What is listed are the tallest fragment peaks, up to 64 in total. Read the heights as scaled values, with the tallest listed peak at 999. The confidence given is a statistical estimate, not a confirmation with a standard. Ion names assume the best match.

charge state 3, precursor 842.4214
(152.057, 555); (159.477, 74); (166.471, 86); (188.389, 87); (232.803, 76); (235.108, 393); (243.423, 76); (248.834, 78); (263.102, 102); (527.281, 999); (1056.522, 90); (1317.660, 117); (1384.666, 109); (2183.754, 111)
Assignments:
235.108: a2
263.102: b2
527.281: y5
1317.660: y13
Peptide call: DFGQIFNC(+57.02)LLPDAHASLVPPEGK (weak, 60%)
Measured neutral mass: 2524.242 Da

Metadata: Origin (species): Caenorhabditis elegans. Sample details: material: whole worm lysate, RNA bait pulldown; time: gravid adult; medium: NGM plates with E. coli HB101. The proteins had been digested by trypsin. Acquired on Q Exactive. These are deconvoluted peaks, so an ion of higher charge, the precursor included, can appear at its 1+ m/z.